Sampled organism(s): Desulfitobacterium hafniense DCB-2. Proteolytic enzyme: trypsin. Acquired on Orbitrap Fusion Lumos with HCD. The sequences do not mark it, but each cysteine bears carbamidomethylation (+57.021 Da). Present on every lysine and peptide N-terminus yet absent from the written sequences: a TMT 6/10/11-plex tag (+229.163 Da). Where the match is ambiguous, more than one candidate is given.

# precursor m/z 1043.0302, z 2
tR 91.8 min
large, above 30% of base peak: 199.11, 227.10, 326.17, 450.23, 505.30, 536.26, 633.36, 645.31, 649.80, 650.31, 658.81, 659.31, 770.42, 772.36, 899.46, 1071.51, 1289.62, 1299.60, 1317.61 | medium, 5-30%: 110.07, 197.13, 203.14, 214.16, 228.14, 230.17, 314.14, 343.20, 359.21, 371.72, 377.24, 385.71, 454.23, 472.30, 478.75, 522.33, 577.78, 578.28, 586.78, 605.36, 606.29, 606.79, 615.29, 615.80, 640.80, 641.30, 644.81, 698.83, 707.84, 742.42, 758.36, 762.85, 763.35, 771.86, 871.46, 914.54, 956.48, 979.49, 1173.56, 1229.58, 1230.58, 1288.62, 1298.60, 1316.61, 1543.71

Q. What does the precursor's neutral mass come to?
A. It comes to 2084.046 Da, via (m/z − 1.00728) × 2.

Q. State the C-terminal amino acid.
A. It is leucine or isoleucine (L/I).

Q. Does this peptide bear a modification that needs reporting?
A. Modifications to report: none.

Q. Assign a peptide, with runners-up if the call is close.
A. FQQHEGDTGSPEVQIAL
ID confidence: near certain

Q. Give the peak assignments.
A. 203.14: y2 | 377.24: b1 | 505.30: b2 | 633.36: b3 | 770.42: b4 | 899.46: b5 | 956.48: b6 | 1071.51: b7 | 586.78: b8 2+ | 1229.58: b9 | 615.29: b9 2+ | 1316.61: b10 | 658.81: b10 2+ | 771.86: b12 2+ | 577.78: b8-H2O 2+ | 606.29: b9-H2O 2+ | 1298.60: b10-H2O | 649.80: b10-H2O 2+ | 762.85: b12-H2O 2+ | 605.36: a3 | 742.42: a4 | 871.46: a5 | 1288.62: a10 | 199.11: int(PE-CO) | 227.10: int(PE) | 228.14: int(VQ) | 314.14: int(SPE) | 326.17: int(PEV) | 454.23: int(PEVQ) | 110.07: immonium H | 230.17: cleaved tag | 578.28: b8-H2O 2+ isotope | 606.79: b9-H2O 2+ isotope | 615.80: b9 2+ isotope | 650.31: b10-H2O 2+ isotope | 659.31: b10 2+ isotope | 763.35: b12-H2O 2+ isotope | 1230.58: b9 isotope | 1289.62: a10 isotope | 1299.60: b10-H2O isotope

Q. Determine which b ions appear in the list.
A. b1, b2, b3, b4, b5, b6, b7, b8, b9, b10 and b12.

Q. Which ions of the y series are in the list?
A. y2.

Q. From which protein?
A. Small ribosomal subunit protein uS15 (rpsO, Q24UJ1), residues 14 to 30.

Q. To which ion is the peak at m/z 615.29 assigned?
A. m/z 615.29 = b9 2+; the first 9 residues (FQQHEGDTG), charge 2+.